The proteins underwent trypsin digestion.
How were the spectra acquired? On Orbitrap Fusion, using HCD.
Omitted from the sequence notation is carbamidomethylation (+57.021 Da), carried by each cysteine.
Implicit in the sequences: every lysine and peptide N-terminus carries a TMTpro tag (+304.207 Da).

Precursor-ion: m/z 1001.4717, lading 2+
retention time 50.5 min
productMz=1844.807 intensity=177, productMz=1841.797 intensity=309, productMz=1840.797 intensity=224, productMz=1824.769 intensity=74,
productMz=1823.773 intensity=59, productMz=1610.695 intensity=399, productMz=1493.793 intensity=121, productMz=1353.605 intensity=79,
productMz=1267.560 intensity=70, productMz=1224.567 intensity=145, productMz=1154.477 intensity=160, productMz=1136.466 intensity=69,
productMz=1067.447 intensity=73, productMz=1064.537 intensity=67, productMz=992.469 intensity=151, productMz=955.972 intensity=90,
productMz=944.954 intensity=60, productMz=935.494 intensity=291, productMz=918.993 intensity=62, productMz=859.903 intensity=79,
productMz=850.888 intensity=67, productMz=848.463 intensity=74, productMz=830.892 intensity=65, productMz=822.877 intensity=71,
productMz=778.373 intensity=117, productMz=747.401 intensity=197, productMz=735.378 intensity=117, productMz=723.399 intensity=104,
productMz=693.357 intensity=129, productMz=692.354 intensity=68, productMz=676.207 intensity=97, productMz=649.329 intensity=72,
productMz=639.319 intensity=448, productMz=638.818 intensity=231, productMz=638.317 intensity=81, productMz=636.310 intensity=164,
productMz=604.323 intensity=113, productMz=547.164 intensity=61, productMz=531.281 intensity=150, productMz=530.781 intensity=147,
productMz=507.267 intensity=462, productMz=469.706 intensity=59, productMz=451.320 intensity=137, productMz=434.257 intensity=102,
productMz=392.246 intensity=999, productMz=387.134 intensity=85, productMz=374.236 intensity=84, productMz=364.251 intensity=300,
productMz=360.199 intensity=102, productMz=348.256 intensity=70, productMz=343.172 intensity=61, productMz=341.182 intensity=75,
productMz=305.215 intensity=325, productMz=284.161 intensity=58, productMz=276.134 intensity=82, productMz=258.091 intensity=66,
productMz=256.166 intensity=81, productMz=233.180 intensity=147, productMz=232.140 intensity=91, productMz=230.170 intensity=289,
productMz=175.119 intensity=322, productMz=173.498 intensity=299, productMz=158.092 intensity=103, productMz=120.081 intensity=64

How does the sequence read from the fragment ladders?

For the precursor at m/z 1001.4717 in charge state 2+, the neutral mass is 2000.929 Da.

Beginning at water plus a proton (19.018), read the y ions from the C-terminus:
y1 175.119: +156.101 = R
y2 232.140: +57.021 = G
y3 360.199: +128.059 = Q
y4 507.267: +147.068 = F
y5 636.310: +129.043 = E
y6 735.378: +99.068 = V
y7 848.463: +113.085 = L/I
y8 935.494: +87.031 = S
y9 1064.537: +129.043 = E
y10 1224.567: +160.030 = C(+57.02)
y11 1353.605: +129.038 = E
y13 1610.695: +257.090 = a gap that may be C(+57.02) + P, or E + Q (this step gives no order)
Subtract the last y ion from the whole peptide (MH+): 391.24 = S with the terminal +304.21

For the b series, read from the N-terminus and start from a proton (1.007):
b1 392.246: +391.239 = S with the terminal +304.21
b3 649.329: +257.083 = a gap that may be C(+57.02) + P, or E + Q (this step gives no order)
b4 778.373: +129.044 = E
b6 1067.447: +289.074 = a gap that may be C(+57.02) + E (this step gives no order)
b7 1154.477: +87.030 = S
b8 1267.560: +113.083 = L/I

These steps get as far as S<gap 257.083>ECESLVEFQGR, leaving the gaps open. L is written for L/I.

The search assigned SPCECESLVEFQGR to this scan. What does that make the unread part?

Gap 257.083 -> PC(+57.02) (257.083)
Whole peptide: calculated 2000.926 Da, measured 2000.929.

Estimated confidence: secure, 99%
Labelled peaks:
- y(1), 175.119
- y(2), 232.140
- y(3), 360.199
- y(4), 507.267
- y(5), 636.310
- y(6), 735.378
- y(7), 848.463
- y(8), 935.494
- y(9), 1064.537
- y(10), 1224.567
- y(11), 1353.605
- y(13), 1610.695
- b(1), 392.246
- b(3), 649.329
- b(4), 778.373
- b(6), 1067.447
- b(7), 1154.477
- b(8), 1267.560
- y(1)-NH3, 158.092
- y(3)-NH3, 343.172
- b(7)-H2O, 1136.466
- a(1), 364.251
- precursor-H2O^2+, 992.469
- int(PC), 258.091
- int(FQ), 276.134
- int(PCE), 387.134
- int(PCEC), 547.164
- int(PCECE), 676.207
- immonium F, 120.081
- cleaved tag, 305.215